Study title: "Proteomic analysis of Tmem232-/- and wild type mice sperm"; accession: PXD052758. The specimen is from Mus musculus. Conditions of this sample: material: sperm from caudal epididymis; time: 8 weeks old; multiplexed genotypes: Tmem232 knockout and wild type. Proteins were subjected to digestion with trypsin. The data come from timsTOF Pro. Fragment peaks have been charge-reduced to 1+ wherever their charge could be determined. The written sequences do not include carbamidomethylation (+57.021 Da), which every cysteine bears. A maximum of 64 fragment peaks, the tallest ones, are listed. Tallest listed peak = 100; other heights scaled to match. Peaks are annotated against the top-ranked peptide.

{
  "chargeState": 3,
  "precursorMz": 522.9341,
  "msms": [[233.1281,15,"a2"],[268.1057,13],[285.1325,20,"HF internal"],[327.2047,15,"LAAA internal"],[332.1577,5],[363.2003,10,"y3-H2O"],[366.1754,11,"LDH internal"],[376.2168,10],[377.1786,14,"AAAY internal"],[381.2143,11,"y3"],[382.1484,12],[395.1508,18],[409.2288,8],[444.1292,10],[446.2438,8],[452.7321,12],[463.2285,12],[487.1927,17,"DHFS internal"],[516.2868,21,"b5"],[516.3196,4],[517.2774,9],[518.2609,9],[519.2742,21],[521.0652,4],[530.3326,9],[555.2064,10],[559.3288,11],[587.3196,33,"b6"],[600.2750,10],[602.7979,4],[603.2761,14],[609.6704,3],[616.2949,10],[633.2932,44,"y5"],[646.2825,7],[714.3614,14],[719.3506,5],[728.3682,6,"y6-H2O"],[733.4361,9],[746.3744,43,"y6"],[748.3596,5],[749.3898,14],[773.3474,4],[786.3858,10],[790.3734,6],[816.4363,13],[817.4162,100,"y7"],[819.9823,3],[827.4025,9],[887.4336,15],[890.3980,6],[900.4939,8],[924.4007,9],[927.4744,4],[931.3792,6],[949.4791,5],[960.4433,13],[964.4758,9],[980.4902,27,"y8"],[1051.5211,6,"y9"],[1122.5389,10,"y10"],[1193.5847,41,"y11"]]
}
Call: PYLAAAYALDHFSK - confident
Chemical formula: C75H107N17O20 | Precursor error: -4.7 ppm | Cleavages seen: 8 of 13 | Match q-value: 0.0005 | From protein: Peroxisomal acyl-coenzyme A oxidase 3 (Acox3, Q9EPL9) | Precursor neutral mass: 1565.780 Da